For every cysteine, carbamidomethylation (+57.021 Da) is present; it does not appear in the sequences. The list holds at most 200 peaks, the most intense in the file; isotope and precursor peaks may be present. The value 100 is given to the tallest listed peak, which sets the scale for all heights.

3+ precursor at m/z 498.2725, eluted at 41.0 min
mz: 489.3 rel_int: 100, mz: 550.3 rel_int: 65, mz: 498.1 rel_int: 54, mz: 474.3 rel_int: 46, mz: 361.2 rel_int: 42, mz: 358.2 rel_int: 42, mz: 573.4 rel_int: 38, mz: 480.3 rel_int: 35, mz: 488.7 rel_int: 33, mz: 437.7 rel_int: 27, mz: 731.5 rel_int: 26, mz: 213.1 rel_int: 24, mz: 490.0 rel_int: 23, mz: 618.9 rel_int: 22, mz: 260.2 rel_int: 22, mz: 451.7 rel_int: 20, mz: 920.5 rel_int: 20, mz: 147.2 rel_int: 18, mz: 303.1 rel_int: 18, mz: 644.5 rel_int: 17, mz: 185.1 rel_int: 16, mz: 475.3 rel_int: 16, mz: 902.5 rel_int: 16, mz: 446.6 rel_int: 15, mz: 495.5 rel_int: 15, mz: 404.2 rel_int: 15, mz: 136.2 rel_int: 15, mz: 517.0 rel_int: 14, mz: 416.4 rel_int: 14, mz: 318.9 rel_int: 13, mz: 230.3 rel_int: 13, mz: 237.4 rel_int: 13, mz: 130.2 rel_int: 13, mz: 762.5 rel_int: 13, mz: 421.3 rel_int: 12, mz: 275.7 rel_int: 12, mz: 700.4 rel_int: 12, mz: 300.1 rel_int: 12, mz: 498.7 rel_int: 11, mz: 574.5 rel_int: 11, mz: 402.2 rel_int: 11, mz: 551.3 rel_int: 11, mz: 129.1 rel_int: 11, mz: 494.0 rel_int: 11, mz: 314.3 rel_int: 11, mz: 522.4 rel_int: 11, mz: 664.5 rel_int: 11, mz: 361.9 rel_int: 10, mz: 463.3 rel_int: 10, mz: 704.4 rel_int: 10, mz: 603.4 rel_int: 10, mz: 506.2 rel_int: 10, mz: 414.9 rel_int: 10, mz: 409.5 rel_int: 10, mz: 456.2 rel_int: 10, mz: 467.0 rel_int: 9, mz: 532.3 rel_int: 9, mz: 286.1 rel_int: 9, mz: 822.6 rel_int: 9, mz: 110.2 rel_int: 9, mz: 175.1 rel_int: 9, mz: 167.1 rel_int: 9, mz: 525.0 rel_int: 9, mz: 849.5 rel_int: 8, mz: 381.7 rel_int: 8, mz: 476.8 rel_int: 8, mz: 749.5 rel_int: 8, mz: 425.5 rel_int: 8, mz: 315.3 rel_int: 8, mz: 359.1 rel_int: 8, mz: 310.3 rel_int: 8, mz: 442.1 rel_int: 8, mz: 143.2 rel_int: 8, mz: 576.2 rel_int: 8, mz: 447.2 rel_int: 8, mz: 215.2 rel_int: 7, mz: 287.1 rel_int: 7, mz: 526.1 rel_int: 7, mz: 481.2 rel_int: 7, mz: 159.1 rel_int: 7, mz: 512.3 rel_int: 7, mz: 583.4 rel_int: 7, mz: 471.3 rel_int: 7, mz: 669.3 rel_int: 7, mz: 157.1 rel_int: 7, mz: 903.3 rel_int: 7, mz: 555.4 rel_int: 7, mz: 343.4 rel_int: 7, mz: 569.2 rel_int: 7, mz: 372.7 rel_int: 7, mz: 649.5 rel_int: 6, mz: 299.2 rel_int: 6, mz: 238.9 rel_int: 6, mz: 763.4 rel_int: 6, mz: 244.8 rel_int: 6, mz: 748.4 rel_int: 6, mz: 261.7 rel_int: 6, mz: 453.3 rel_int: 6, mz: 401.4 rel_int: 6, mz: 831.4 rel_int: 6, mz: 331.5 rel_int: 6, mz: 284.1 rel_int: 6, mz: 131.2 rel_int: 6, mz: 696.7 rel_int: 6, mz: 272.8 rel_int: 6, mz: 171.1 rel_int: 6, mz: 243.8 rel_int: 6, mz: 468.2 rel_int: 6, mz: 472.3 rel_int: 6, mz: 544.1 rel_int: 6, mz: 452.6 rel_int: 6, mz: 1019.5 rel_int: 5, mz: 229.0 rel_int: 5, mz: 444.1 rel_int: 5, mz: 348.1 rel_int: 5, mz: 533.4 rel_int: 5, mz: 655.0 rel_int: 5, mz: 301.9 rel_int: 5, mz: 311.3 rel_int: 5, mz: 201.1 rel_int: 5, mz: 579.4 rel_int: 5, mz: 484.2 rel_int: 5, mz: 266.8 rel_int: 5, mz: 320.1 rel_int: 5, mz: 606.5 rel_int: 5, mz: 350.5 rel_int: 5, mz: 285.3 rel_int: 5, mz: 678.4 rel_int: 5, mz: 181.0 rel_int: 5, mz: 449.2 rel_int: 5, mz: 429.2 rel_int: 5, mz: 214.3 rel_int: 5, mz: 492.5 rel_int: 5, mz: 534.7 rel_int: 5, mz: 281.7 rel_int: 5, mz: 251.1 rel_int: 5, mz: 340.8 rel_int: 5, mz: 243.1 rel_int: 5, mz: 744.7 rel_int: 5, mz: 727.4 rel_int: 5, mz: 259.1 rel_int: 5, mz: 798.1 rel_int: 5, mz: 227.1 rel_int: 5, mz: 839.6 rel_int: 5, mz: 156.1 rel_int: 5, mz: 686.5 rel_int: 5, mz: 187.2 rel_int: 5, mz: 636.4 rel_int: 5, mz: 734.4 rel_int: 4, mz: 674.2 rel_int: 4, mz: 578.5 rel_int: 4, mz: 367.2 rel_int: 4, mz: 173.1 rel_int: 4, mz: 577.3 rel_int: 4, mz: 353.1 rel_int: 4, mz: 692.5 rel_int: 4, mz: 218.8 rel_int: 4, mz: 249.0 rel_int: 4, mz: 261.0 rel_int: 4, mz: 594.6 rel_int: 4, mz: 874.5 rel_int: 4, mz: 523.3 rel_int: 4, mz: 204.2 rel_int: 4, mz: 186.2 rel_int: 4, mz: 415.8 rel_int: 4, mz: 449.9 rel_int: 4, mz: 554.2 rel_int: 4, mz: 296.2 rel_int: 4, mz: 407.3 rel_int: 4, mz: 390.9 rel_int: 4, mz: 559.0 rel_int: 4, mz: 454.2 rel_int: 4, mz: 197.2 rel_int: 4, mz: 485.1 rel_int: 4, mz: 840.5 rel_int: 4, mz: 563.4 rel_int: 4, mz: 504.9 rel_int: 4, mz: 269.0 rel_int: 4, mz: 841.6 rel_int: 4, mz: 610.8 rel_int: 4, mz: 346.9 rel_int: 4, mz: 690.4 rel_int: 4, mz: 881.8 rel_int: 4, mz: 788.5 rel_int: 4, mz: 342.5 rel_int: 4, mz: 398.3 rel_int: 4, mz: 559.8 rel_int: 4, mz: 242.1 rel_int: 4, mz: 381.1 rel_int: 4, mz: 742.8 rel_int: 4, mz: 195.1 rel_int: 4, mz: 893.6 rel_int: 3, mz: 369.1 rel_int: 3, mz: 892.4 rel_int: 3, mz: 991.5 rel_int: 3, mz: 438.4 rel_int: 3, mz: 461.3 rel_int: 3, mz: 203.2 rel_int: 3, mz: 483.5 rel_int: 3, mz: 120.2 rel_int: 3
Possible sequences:
- YRETPDSAVITLK, 0.99
Theoretical neutral mass: 1491.7933 Da
Precursor error: +1.6 ppm
Explained intensity: 21%
Cleavages seen: 8 of 12
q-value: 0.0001
Order taken from the database: Y1-T4, P5-D6
Marked peaks:
- y1-H2O, 129.1
- y1, 147.2
- y2, 260.2
- b4 2+, 275.7
- b2-NH3, 303.1
- y3, 361.2
- b6 2+, 381.7
- a3, 421.3
- b7 2+, 425.5
- y4, 474.3
- y4 iso1, 475.3
- b4-H2O, 532.3
- b4, 550.3
- b4 iso1, 551.3
- y5, 573.4
- y5 iso1, 574.5
- y6, 644.5
- y7, 731.5
- b7, 849.5
- b9, 1019.5

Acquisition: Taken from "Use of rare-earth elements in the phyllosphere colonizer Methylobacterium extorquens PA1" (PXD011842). The sample derives from Methylorubrum extorquens PA1. Sample conditions: strain: PA1; material: bacterial cells; setting: in planta (Arabidopsis thaliana phyllosphere). The enzyme used for digestion was trypsin. The instrument was Orbitrap Fusion, and the fragmentation method was HCD. Fragment masses are of low resolution, good to about 0.5 m/z.